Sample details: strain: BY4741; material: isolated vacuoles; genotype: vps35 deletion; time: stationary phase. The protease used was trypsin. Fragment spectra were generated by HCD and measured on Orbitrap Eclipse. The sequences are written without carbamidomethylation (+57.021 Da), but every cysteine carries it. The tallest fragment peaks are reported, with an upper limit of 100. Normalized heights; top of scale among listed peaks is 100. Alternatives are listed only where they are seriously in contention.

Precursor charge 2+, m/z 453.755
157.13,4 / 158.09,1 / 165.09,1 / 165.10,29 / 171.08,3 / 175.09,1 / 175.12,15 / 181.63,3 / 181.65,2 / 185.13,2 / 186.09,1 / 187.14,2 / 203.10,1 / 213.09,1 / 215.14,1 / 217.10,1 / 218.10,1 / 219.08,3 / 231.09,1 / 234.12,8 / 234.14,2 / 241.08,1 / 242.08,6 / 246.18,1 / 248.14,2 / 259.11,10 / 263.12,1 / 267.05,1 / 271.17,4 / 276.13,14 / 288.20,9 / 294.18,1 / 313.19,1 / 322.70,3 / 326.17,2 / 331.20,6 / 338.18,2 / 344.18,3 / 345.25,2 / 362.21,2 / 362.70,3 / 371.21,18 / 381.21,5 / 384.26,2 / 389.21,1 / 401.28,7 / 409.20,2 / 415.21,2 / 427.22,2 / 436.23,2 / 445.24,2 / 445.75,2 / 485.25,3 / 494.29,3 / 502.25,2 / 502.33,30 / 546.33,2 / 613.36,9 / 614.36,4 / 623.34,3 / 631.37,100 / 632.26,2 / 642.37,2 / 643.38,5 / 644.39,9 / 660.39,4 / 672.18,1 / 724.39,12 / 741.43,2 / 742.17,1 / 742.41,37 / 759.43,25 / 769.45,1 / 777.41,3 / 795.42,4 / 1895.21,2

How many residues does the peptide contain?
Length: 7 residues.

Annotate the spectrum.
175.12 y1 +R | 288.20 y2 +L | 401.28 y3 +L | 502.33 y4 +T | 631.37 y5 +E | 759.43 y6 +Q | 276.13 b2 +FQ | 158.09 y1-NH3 | 271.17 y2-NH3 | 384.26 y3-NH3 | 613.36 y5-H2O | 741.43 y6-H2O | 742.41 y6-NH3 | 371.21 y6-H2O++ | 259.11 b2-NH3 | 248.14 a2 | 445.24 precursor-NH3++ | 187.14 internal-TL-CO | 215.14 internal-TL | 326.17 internal-ETL-H2O | 344.18 internal-ETL

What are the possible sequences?
1. FQETLLR (0.99)